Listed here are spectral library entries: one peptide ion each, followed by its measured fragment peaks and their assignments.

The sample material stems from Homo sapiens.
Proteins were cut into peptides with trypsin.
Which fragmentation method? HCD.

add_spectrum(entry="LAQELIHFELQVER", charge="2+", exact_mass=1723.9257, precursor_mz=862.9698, peaks={110.071: (4, "H immonium"), 115.087: 4, 136.076: 4, 143.081: 8, 147.112: 3, 175.119: (21, "y1"), 200.103: (4, "internal AQ"), 211.144: 9, 229.118: (8, "internal VE"), 243.134: (4, "internal EL"), 256.165: 3, 258.108: (16, "internal QE"), 304.162: (9, "y2"), 313.187: (15, "b3"), 338.207: (3, "internal ELI-H2O"), 356.218: (10, "internal ELI"), 371.193: (18, "internal QEL"), 388.255: 4, 403.230: (12, "y3"), 439.264: 13, 442.229: (27, "b4"), 459.295: 9, 467.251: 11, 510.293: 7, 527.320: (13, "a5"), 529.273: (4, "y8^2"), 531.290: (16, "y4"), 538.297: (3, "b5-NH3"), 555.316: (43, "b5"), 556.312: 10, 571.323: 15, 580.335: 3, 640.398: (3, "a6"), 643.417: 3, 644.375: (21, "y5"), 651.377: (4, "b6-NH3"), 668.396: (16, "b6"), 762.405: (9, "y12-NH3^2"), 762.895: 4, 771.415: 4, 773.418: (26, "y6"), 777.466: (3, "a7"), 805.453: (18, "b7"), 835.917: 4, 854.467: (3, "precursor-NH3^2"), 877.524: 39, 892.949: 4, 920.484: (56, "y7"), 942.478: 5, 952.531: (13, "b8"), 953.511: 7, 992.548: 8, 1057.545: (100, "y8"), 1063.591: 4, 1081.558: (10, "b9"), 1150.633: 9, 1151.616: 4, 1170.624: (41, "y9"), 1194.662: (4, "b10"), 1283.696: (14, "y10"), 1313.693: 4, 1322.693: (4, "b11"), 1412.753: (7, "y11"), 1551.846: 8})
ID confidence: 99%

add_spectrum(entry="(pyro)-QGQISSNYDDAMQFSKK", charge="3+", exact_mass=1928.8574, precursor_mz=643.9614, peaks={136.076: (12, "Y immonium"), 147.113: (9, "y1"), 169.061: (7, "b2"), 173.092: 6, 175.120: 11, 186.087: (10, "internal GQ"), 189.087: 2, 197.128: 3, 199.108: 2, 202.082: (7, "internal SN"), 207.113: 2, 216.098: 6, 227.103: 3, 241.191: 3, 267.159: 6, 269.125: (7, "a3"), 271.177: 6, 297.119: (100, "b3"), 356.165: 3, 362.240: (3, "y3"), 365.184: 9, 382.209: (13, "a4"), 410.206: (5, "b4"), 458.299: 3, 497.235: (5, "b5"), 508.821: 3, 509.308: (3, "y4"), 582.271: 2, 591.324: 6, 592.789: 6, 616.786: (7, "y10^2"), 619.314: 7, 621.833: 3, 637.371: (6, "y5"), 638.372: 7, 650.374: 9, 658.342: 8, 673.800: (11, "y11^2"), 708.321: (3, "y12-H2O^2"), 708.811: (6, "y12-NH3^2"), 710.328: 3, 717.319: (26, "y12^2"), 724.391: 3, 751.834: (7, "y13-H2O^2"), 752.904: 15, 760.836: (51, "y13^2"), 768.402: (6, "y6"), 788.409: 11, 817.382: (9, "y14^2"), 839.445: (8, "y7"), 845.440: 9, 852.490: 2, 852.984: 4, 858.454: 3, 871.456: 3, 887.442: 2, 917.517: 6, 954.475: (10, "y8"), 957.538: 3, 971.556: 2, 1069.498: (13, "y9"), 1100.565: 14, 1232.562: (10, "y10"), 1347.601: 2})
ID confidence: 99%

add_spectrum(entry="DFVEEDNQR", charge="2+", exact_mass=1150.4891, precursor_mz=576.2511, peaks={110.071: 4, 120.081: (8, "F immonium"), 129.102: 7, 136.075: 11, 147.112: 2, 171.112: 2, 175.086: 3, 175.119: (7, "y1"), 185.164: 18, 201.123: (10, "internal VE-CO"), 213.159: 11, 215.138: 4, 217.097: 2, 217.133: 2, 223.154: 2, 229.118: (10, "internal VE"), 235.107: (85, "a2"), 239.094: 7, 243.132: 4, 250.986: 2, 251.150: 2, 255.144: 2, 261.154: 4, 263.102: (67, "b2"), 284.008: 2, 285.009: 6, 299.060: 7, 303.176: (2, "y2"), 316.164: 3, 355.069: 39, 362.171: (8, "b3"), 373.078: 2, 396.201: 3, 414.216: 2, 417.219: (16, "y3"), 445.204: (2, "y7^2"), 454.970: 4, 461.232: 7, 464.957: 5, 517.233: 2, 532.241: (9, "y4"), 532.291: 7, 619.807: 2, 643.346: 2, 645.288: 4, 661.289: (49, "y5"), 691.832: 4, 702.814: 4, 706.347: 2, 714.373: 10, 720.350: 22, 738.281: 2, 752.369: 11, 762.891: 2, 772.317: (10, "y6-H2O"), 790.330: (100, "y6"), 805.396: 6, 808.919: 2, 825.403: 8, 843.415: 15, 889.397: (50, "y7"), 923.378: 7, 1034.562: 2, 1054.474: 2})
ID confidence: 99%

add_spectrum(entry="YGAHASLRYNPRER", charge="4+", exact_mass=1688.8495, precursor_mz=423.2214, peaks={110.072: (17, "H immonium"), 119.050: 8, 129.103: 4, 136.076: (98, "Y immonium"), 147.113: 3, 148.077: 4, 175.120: (14, "y1"), 181.109: (4, "internal AH-CO"), 193.097: (4, "a2"), 209.104: (9, "internal AH"), 221.092: (11, "b2"), 248.114: 5, 266.125: (8, "internal GAH"), 350.440: (10, "y11^4"), 350.691: (11, "y11^4+i"), 368.199: (6, "y12^4"), 368.449: (4, "y12^4+i"), 382.455: (14, "y13^4"), 382.705: (9, "y13^4+i"), 383.202: (2, "internal PRE"), 417.717: (4, "y6^2"), 418.964: (36, "precursor-NH3^4"), 419.216: (39, "precursor-NH3^4+i"), 421.232: (13, "y10^3"), 421.566: (14, "y10^3+i"), 440.710: 2, 453.245: 2, 460.914: 3, 461.243: 15, 466.918: (37, "y11^3"), 484.923: 3, 485.254: 4, 487.252: (2, "y7-NH3^2"), 490.597: (24, "y12^3"), 490.932: (25, "y12^3+i"), 492.251: 4, 492.585: 5, 497.926: 8, 503.600: 3, 503.929: 13, 508.251: 2, 508.594: 3, 509.605: (98, "y13^3"), 509.939: (100, "y13^3+i"), 521.599: 3, 527.601: 28, 537.279: 2, 553.294: 4, 578.796: 2, 587.311: (8, "y9-NH3^2"), 595.825: (8, "y9^2"), 601.329: 4, 610.333: 2, 612.819: 3, 622.339: (4, "y10-H2O^2"), 622.831: (18, "y10-NH3^2"), 631.344: (19, "y10^2"), 676.849: 3, 677.352: 4, 685.852: 3, 691.364: (3, "y11-NH3^2"), 699.868: (3, "y11^2"), 701.386: 3, 816.413: (4, "y6-H2O")})
ID confidence: 99%

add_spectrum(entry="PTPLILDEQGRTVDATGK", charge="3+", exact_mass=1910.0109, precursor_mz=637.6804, peaks={100.076: 11, 101.071: (13, "Q immonium"), 102.055: (10, "E immonium"), 110.072: 12, 115.087: 10, 120.081: 42, 129.103: (52, "y1-H2O"), 130.086: (31, "y1-NH3"), 136.076: 13, 143.118: 17, 145.097: 30, 147.113: (52, "y1"), 155.082: 13, 157.134: 10, 171.113: (75, "a2"), 173.092: 30, 173.129: 18, 181.098: (9, "b2-H2O"), 183.149: 57, 185.165: 11, 187.144: 30, 197.129: 11, 199.108: (44, "b2"), 199.181: 10, 201.124: 14, 204.135: (27, "y2"), 211.144: 61, 215.139: 21, 226.154: 9, 238.119: 9, 244.166: 62, 247.144: 11, 249.160: 10, 256.129: 43, 301.188: 16, 305.183: (11, "y3"), 324.229: (15, "internal PLI"), 357.250: 12, 376.220: (20, "y4"), 420.763: 61, 462.283: 14, 478.757: 17, 497.801: 40, 506.805: 12, 541.643: 12, 543.358: 16, 571.644: (55, "y16^3"), 628.353: 10, 629.817: 14, 639.312: 11, 644.399: 76, 695.352: (59, "y13^2"), 751.893: (76, "y14^2"), 757.482: 30, 777.445: 9, 808.437: (33, "y15^2"), 848.454: (10, "y16-NH3^2"), 856.962: (100, "y16^2"), 858.534: 48, 907.482: (11, "y17^2"), 956.499: 12, 1000.564: 9, 1030.618: 24, 1276.603: (11, "y12")})
ID confidence: 99%